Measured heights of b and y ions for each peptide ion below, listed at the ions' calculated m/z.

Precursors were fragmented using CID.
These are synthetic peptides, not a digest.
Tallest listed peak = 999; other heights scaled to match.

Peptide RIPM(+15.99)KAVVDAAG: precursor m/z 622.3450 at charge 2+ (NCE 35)
peak_mz 270.192, relInt 369, id b2
peak_mz 333.140, relInt 43, id y4
peak_mz 357.210, relInt 109, id b6++
peak_mz 367.245, relInt 43, id b3
peak_mz 406.744, relInt 87, id b7++
peak_mz 432.209, relInt 152, id y5
peak_mz 439.226, relInt 22, id y9++
peak_mz 456.278, relInt 217, id b8++
peak_mz 513.792, relInt 608, id b9++
peak_mz 514.281, relInt 456, id b4
peak_mz 531.277, relInt 109, id y6
peak_mz 544.294, relInt 87, id y11++
peak_mz 549.310, relInt 673, id b10++
peak_mz 584.829, relInt 999, id b11++
peak_mz 602.314, relInt 130, id y7
peak_mz 642.376, relInt 217, id b5
peak_mz 713.413, relInt 195, id b6
peak_mz 730.409, relInt 87, id y8
peak_mz 812.481, relInt 282, id b7
peak_mz 911.549, relInt 239, id b8
peak_mz 974.498, relInt 87, id y10
peak_mz 1026.576, relInt 65, id b9

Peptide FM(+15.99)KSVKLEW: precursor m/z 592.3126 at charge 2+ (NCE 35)
peak_mz 205.097, relInt 228, id y1
peak_mz 288.163, relInt 11, id y4++
peak_mz 295.111, relInt 195, id b2
peak_mz 334.140, relInt 43, id y2
peak_mz 369.204, relInt 33, id b6++
peak_mz 381.213, relInt 87, id y6++
peak_mz 423.206, relInt 185, id b3
peak_mz 425.746, relInt 54, id b7++
peak_mz 445.261, relInt 119, id y7++
peak_mz 447.224, relInt 65, id y3
peak_mz 490.268, relInt 727, id b8++
peak_mz 510.238, relInt 65, id b4
peak_mz 518.778, relInt 228, id y8++
peak_mz 575.319, relInt 999, id y4
peak_mz 609.307, relInt 109, id b5
peak_mz 674.387, relInt 98, id y5
peak_mz 737.401, relInt 119, id b6
peak_mz 761.419, relInt 391, id y6
peak_mz 850.486, relInt 195, id b7
peak_mz 889.514, relInt 543, id y7
peak_mz 979.528, relInt 456, id b8

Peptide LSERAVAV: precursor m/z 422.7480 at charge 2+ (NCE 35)
peak_mz 189.123, relInt 300, id y2
peak_mz 201.123, relInt 250, id b2
peak_mz 322.690, relInt 949, id y6++
peak_mz 328.690, relInt 200, id b6++
peak_mz 364.208, relInt 849, id b7++
peak_mz 557.304, relInt 100, id b5
peak_mz 644.373, relInt 450, id y6
peak_mz 656.373, relInt 599, id b6
peak_mz 727.410, relInt 999, id b7
peak_mz 731.405, relInt 50, id y7